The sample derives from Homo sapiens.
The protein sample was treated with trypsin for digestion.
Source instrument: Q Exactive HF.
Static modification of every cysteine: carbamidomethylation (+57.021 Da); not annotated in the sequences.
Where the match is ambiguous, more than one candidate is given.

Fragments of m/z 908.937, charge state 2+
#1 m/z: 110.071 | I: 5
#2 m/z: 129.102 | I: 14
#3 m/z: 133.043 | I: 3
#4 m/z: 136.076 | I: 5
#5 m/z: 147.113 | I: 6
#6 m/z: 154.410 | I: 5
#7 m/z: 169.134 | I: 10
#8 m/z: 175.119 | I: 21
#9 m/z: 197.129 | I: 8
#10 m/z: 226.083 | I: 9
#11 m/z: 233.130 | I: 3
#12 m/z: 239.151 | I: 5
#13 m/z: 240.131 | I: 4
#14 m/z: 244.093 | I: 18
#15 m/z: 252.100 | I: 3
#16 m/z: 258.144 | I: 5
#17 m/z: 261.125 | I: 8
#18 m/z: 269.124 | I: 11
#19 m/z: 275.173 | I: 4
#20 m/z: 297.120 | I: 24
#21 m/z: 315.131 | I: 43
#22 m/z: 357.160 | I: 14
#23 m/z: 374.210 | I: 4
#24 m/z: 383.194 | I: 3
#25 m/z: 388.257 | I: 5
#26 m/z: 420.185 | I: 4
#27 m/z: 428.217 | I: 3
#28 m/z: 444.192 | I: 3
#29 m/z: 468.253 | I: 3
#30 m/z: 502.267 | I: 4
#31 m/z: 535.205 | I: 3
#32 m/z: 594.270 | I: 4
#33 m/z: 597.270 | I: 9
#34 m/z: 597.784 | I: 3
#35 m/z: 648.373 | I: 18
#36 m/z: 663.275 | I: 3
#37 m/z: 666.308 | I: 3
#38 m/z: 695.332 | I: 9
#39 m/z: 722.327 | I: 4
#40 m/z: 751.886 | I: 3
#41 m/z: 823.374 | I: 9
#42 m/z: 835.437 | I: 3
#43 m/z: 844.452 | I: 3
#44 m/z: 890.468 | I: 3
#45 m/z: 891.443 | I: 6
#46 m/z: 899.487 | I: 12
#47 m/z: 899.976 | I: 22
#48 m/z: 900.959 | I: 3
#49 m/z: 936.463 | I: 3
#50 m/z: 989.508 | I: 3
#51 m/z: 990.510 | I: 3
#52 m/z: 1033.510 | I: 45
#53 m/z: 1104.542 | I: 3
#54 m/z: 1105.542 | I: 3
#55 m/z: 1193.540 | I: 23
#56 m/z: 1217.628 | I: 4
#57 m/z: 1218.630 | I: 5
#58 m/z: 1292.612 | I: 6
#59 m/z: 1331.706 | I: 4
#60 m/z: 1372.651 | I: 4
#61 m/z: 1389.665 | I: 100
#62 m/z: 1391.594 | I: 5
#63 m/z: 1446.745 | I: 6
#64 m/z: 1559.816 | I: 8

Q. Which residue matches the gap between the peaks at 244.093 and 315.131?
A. The observed gap, 71.038, agrees with the residue mass of alanine (A), 71.037.

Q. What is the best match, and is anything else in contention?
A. ENALPVCPITQATSCR, probability 0.99

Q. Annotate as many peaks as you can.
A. 1389.665 [y12]; 1033.510 [y9]; 315.131 [b3]; 297.120 [b3-H2O]; 1193.540 [y10]; 175.119 [y1]; 244.093 [b2]; 357.160 [int(PVC)]; 169.134 [int(PV-CO)]; 226.083 [b2-H2O]; 823.374 [y7]; 597.270 [y10^2+]; 695.332 [y12^2+]; 197.129 [int(PV)]; 1292.612 [y11]; 722.327 [y6]; 594.270 [y5]; 1372.651 [y12-NH3]; 428.217 [b4]; 936.463 [y8]; 751.886 [y13^2+]; 133.043 [imm C(cam)]

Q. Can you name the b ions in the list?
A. b2, b3 and b4.

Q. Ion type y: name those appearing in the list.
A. y1, y5, y6, y7, y8, y9, y10, y11, y12 and y13.

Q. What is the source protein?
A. Isoform 3 of Dystonin (DST, Q03001-3), residues 1332 to 1347.

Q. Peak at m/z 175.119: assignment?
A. The ion at m/z 175.119 is y1, corresponding to the last residue (R), charge 1+.